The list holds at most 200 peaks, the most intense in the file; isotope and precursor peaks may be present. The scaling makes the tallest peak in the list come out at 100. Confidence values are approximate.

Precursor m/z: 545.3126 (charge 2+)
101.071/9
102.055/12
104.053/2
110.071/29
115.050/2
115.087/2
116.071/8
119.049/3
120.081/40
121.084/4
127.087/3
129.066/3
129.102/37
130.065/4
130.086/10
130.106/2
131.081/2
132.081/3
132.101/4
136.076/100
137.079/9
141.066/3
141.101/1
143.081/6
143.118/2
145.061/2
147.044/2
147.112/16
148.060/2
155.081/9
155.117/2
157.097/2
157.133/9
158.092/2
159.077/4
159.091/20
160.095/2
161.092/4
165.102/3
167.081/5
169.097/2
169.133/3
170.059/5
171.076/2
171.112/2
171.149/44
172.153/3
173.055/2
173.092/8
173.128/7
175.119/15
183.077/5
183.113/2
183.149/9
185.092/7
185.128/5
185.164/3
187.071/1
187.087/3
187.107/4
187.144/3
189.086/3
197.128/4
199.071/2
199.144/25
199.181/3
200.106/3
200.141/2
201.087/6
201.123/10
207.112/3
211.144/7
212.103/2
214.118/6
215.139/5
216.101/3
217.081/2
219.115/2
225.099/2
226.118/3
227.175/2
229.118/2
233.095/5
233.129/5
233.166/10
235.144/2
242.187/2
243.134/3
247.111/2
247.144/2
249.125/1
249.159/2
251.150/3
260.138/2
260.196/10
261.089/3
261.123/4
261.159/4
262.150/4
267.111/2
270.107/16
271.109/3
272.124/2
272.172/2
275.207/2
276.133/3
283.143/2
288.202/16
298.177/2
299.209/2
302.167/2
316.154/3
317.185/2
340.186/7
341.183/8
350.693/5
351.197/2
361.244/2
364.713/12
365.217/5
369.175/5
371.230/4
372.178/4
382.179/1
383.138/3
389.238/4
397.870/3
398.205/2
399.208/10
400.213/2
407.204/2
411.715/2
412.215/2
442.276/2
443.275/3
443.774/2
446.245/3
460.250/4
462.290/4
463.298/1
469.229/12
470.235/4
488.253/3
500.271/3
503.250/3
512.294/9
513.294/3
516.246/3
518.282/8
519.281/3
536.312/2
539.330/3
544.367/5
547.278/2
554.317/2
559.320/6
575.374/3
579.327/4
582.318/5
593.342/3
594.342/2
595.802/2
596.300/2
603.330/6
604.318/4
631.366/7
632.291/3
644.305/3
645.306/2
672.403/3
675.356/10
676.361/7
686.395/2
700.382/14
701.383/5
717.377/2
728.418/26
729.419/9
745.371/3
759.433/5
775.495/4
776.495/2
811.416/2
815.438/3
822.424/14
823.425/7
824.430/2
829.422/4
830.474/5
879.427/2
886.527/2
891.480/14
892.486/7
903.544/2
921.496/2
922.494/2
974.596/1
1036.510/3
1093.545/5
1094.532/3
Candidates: {"VVYPIEELK": "99%"}
PTMs: none
Molecular formula: C52H84N10O15
Explained intensity: 36%
Backbone bonds with an ion: 7 of 8
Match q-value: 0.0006
Order not shown by the fragments: none
Assignments: 102.055: E immonium | 129.102: y1-18 | 130.086: y1-17 | 130.106: y1-18 isotope | 136.076: Y immonium | 137.079: Y immonium isotope | 147.112: y1 | 171.149: a2 | 172.153: a2 isotope | 199.144: b2 | 242.187: y2-18 | 260.196: y2 | 340.186: int(PIE) | 364.713: y6(2+) | 365.217: y6(2+) isotope | 371.230: y3-18 | 372.178: int(IEE) | 389.238: y3 | 446.245: y7(2+) | 469.229: int(PIEE) | 470.235: int(PIEE) isotope | 500.271: y4-18 | 503.250: int(YPIE) | 518.282: y4 | 519.281: y4 isotope | 536.312: p-18(2+) | 631.366: y5 | 728.418: y6 | 729.419: y6 isotope | 891.480: y7 | 892.486: y7 isotope

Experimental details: The sample was obtained from Drosophila melanogaster. The protein sample was treated with trypsin for digestion. The peptide ions were fragmented by HCD; the mass spectrometer was Q Exactive.